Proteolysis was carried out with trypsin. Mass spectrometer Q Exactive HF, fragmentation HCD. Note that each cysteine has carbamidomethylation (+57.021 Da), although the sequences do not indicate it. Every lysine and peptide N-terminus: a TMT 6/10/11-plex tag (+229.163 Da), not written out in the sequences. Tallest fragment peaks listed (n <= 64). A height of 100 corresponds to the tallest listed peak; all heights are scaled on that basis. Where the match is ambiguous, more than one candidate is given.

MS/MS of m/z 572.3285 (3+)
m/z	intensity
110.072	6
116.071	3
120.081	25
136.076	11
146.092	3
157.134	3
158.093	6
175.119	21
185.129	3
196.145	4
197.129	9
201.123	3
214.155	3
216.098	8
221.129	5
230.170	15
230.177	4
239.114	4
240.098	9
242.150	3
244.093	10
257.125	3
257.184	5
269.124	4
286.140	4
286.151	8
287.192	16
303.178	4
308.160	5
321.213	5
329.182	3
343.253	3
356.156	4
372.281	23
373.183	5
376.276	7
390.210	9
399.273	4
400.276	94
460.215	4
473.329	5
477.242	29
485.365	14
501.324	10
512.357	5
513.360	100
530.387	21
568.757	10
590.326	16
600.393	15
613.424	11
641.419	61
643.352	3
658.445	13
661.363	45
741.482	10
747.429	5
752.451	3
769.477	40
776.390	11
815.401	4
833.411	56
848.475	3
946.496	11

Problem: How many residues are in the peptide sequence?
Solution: The peptide has 14 residues.

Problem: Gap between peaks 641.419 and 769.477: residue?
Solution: Gap 128.058: glutamine (Q), residue mass 128.059.

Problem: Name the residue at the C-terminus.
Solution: Arginine, i.e. R.

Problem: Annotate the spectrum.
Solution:
- 157.134: internal-AL-CO
- 158.093: y(1)-NH3
- 175.119: y(1)
- 185.129: internal-AL
- 201.123: internal-LS
- 214.155: internal-LQ-CO
- 216.098: internal-SQ
- 230.170: cleaved tag
- 242.150: internal-LQ
- 244.093: internal-GDA
- 257.125: internal-QQ
- 286.140: internal-IGD
- 286.151: y(2)-NH3
- 287.192: b(1)
- 303.178: y(2)
- 372.281: a(2)
- 373.183: y(3)-NH3
- 390.210: y(3)
- 400.276: b(2)
- 460.215: y(4)-NH3
- 477.242: y(4)
- 485.365: a(3)
- 513.360: b(3)
- 590.326: y(5)
- 613.424: a(4)
- 641.419: b(4)
- 643.352: y(6)-H2O
- 661.363: y(6)
- 741.482: a(5)
- 752.451: b(5)-NH3
- 769.477: b(5)
- 776.390: y(7)
- 815.401: y(8)-H2O
- 833.411: y(8)
- 946.496: y(9)

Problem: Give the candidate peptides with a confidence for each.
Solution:
1. GLLQQIGDALSSQR: 99%